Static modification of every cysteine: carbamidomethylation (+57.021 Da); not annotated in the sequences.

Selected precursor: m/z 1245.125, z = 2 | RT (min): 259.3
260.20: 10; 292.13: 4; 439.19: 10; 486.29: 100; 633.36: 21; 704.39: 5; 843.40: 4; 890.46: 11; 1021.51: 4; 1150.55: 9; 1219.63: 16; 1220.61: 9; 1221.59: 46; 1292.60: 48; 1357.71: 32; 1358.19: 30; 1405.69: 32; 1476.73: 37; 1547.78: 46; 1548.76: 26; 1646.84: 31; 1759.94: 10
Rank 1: GSFFYQIVAALAAEMGEAFPELK
Estimated probability: 0.99
Monoisotopic mass: 2488.2348 Da
Share of listed intensity explained: 79%
Cleavages seen: 16 of 22
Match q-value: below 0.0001
From protein: Alanine--tRNA ligase (alaS, Q88EI8)
Species: Pseudomonas putida
Neutral mass: 2488.235 Da
Stretches of unproven order: G1-F3, Y5-Q6, G16-E17, P20-E21, L22-K23
Peak annotations:
mz,ion
486.29,y4
1292.60,y12
1221.59,y11
1547.78,y15
1476.73,y14
1405.69,y13
1646.84,y16
633.36,y5
890.46,y8
439.19,b4
1759.94,y17
260.20,y2
1150.55,y10
704.39,y6
843.40,b7
292.13,b3
1021.51,y9

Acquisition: Sample from Pseudomonas putida KT2440. enzyme=trypsin. The spectra were recorded on LTQ Orbitrap XL.